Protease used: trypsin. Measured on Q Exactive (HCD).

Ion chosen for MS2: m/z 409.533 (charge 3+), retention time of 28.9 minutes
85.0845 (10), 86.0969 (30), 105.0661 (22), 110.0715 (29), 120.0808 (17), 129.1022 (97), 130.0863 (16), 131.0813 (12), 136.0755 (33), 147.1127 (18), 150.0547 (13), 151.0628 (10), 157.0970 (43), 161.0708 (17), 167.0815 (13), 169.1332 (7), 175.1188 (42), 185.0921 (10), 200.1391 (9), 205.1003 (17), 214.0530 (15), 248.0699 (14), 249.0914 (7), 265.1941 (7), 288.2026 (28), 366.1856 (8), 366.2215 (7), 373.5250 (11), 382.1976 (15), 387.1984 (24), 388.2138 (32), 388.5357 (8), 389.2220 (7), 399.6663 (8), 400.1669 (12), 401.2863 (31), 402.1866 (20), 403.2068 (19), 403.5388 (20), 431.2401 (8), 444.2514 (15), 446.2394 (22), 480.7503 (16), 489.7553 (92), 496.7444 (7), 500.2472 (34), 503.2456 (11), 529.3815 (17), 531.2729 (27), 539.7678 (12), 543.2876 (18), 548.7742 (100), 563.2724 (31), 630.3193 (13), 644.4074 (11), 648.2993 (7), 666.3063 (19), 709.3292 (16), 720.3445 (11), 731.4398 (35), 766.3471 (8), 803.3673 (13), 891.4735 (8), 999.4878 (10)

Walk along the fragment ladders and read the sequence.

At charge 3+, a precursor m/z of 409.533 gives a neutral mass of 1225.577 Da.

Beginning at water plus a proton (19.018), read the y ions from the C-terminus:
y1 175.1188: +156.1010 = R
y2 288.2026: +113.0838 = L/I
y3 401.2863: +113.0837 = L/I
y4 529.3815: +128.0952 = K
y5 644.4074: +115.0259 = D
y6 731.4398: +87.0324 = S
y7 891.4735: +160.0337 = C(+57.02)
Spacing between the final y ion and MH+: 335.11 = an unassigned stretch

Together the steps give <gap 335.11>C(cam)SDKLLR, with each open stretch written as its mass. Each L may be isoleucine.

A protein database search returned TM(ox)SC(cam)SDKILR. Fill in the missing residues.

335.11 = TM(ox)S (calculated 335.115)
The peptide's calculated mass is 1225.579 Da.

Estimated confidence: secure
Marked peaks: 86.10 L/I immonium | 175.12 y1 | 185.09 b2-CH4SO | 249.09 b2 | 265.19 y4^2+ | 288.20 y2 | 366.22 y6^2+ | 401.29 y3 | 446.24 y7^2+ | 480.75 y8-H2O^2+ | 489.76 y8^2+ | 529.38 y4 | 531.27 y9-CH4SO^2+ | 563.27 y9^2+ | 644.41 y5 | 731.44 y6 | 891.47 y7